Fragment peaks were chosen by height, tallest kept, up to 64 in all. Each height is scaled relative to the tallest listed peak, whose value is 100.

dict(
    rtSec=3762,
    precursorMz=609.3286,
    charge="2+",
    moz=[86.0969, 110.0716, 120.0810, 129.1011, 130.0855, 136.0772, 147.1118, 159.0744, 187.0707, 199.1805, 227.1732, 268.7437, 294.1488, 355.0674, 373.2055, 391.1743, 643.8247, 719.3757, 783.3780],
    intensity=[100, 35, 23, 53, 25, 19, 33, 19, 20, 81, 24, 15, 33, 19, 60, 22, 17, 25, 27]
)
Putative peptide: LIAHGWFVM[Oxidation]K, probability 90%
Modifications: oxidation on M9 | Monoisotopic mass: 1216.6427 Da | Mass error: -0.0 ppm | Share of listed intensity explained: 70% | From protein: Methionine--tRNA ligase (metG, P67580) | Species: Streptococcus pneumoniae
Fragment matches:
86.10 → L/I immonium
110.07 → H immonium
120.08 → F immonium
129.10 → y1-H2O
130.09 → y1-NH3
147.11 → y1
199.18 → a2
227.17 → b2
294.15 → y2
391.17 → GWF internal
783.38 → y6

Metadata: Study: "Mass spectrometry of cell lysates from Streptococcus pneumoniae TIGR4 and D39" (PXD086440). Species listed for the study: Streptococcus pneumoniae TIGR4 and Streptococcus pneumoniae D39. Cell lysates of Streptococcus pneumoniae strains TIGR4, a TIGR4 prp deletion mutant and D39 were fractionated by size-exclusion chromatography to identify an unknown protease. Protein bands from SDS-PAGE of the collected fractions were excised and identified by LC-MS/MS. The proteins underwent trypsin digestion. The experiment used Q Exactive HF as its mass spectrometer.